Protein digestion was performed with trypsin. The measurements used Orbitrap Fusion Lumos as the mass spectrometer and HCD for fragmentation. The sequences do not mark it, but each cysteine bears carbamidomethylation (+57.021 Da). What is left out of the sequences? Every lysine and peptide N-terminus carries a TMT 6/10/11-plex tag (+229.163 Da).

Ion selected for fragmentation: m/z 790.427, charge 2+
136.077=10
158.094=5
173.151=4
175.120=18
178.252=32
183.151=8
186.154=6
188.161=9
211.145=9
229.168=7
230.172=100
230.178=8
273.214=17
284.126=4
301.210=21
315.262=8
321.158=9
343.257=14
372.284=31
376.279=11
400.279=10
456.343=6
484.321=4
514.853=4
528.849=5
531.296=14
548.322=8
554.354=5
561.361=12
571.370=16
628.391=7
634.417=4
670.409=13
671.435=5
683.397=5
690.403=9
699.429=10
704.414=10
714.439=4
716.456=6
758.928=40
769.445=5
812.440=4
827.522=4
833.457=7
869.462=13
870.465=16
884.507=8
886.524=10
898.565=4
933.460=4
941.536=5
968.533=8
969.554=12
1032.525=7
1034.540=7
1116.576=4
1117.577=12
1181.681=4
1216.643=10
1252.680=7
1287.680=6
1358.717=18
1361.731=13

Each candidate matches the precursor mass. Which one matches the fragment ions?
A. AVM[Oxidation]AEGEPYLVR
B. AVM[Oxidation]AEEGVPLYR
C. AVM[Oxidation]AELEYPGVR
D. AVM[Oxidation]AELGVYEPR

B, that is, AVM[Oxidation]AEEGVPLYR. Counting the matched b and y ions gives 5 for A, 8 for B, 4 for C and 4 for D.

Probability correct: 99%
Annotation:
* 136.077 = imm Y
* 158.094 = y_1-NH3
* 175.120 = y_1
* 230.172 = whole tag
* 273.214 = a_1
* 301.210 = b_1
* 321.158 = y_2-NH3
* 372.284 = a_2
* 400.279 = b_2
* 531.296 = y_4-NH3
* 548.322 = y_4
* 554.354 = b_4-CH4SO
* 683.397 = b_5-CH4SO
* 704.414 = y_6
* 812.440 = b_6-CH4SO
* 833.457 = y_7
* 869.462 = b_7-CH4SO
* 933.460 = b_7
* 968.533 = b_8-CH4SO
* 1032.525 = b_8
* 1116.576 = y_10-CH4SO